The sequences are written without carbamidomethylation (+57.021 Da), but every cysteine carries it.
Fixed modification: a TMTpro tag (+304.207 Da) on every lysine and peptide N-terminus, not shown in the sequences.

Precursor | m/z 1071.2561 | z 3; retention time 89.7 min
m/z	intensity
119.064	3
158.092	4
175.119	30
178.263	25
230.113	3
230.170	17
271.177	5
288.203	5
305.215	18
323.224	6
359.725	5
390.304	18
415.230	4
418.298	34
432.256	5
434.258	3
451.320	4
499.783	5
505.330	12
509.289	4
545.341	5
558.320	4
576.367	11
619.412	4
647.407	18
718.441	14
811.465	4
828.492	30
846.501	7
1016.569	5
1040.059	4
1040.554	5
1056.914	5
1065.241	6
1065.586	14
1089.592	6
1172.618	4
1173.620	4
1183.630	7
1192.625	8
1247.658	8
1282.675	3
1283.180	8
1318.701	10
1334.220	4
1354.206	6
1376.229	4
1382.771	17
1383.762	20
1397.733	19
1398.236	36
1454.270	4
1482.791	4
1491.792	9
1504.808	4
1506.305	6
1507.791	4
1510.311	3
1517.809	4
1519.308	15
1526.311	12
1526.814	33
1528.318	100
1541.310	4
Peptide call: no confident match
Neutral mass: 3210.746 Da

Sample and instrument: Derived from Mus musculus. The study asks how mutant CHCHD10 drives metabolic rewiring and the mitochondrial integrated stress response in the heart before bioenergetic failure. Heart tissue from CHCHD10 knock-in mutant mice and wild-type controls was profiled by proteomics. Recorded for this sample: material: heart. enzyme=trypsin. Setup: Orbitrap Fusion Lumos, HCD.